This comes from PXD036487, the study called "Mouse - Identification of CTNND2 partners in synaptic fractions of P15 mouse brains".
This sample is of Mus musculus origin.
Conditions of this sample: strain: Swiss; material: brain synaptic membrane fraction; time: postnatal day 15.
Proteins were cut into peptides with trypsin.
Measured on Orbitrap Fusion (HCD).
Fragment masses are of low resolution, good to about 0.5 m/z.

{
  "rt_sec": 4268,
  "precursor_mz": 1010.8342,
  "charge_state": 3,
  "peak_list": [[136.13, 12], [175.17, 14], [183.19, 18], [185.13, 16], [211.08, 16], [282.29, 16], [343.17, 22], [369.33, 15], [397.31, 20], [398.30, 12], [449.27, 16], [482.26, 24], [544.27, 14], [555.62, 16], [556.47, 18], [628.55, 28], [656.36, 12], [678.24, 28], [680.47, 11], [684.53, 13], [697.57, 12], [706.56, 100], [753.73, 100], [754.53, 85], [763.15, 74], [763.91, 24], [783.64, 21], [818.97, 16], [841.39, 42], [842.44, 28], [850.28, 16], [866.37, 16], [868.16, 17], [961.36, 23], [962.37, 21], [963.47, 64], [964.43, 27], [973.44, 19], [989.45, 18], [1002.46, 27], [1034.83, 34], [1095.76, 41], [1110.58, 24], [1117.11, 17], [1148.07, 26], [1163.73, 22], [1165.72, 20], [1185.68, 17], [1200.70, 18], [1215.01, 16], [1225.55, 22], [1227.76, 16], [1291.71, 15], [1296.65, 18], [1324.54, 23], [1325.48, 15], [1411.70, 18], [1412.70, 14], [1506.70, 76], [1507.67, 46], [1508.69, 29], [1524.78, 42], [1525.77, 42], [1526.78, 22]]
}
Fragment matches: 136.13: immonium Y, 175.17: y1, 343.17: y3, 369.33: y7(2+), 449.27: b3, 482.26: y9(2+), 628.55: b11(2+), 680.47: y6, 706.56: b13(2+), 753.73: y14(2+), 763.15: b14(2+), 841.39: b7, 842.44: b7 M+1, 866.37: y8, 868.16: b16(2+), 963.47: y9, 964.43: y9 M+1, 989.45: y19-H2O(2+), 1034.83: b19(2+), 1095.76: y21(2+), 1110.58: y10, 1148.07: b21(2+), 1185.68: y23-H2O(2+), 1225.55: y11, 1291.71: y25(2+), 1296.65: y12, 1411.70: b13, 1412.70: b13 M+1, 1506.70: y14, 1507.67: y14 M+1, 1524.78: b14, 1525.77: b14 M+1
Proposed sequence: YREPPPTPPGYVGIPIADFPEGPCHPAR
Match confidence: firm, 99%
Modifications: none; Chemical formula: C140H204N36O38S; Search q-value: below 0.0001; Source protein: Rap guanine nucleotide exchange factor 2 (Rapgef2, Q8CHG7); Location: 1395-1422; Observed mass: 3029.481 Da; Residues whose order the peaks leave open: Y1-E3, P4-T7, P8-Y11, V12-G13, P15-I16, P23-H25, P26-A27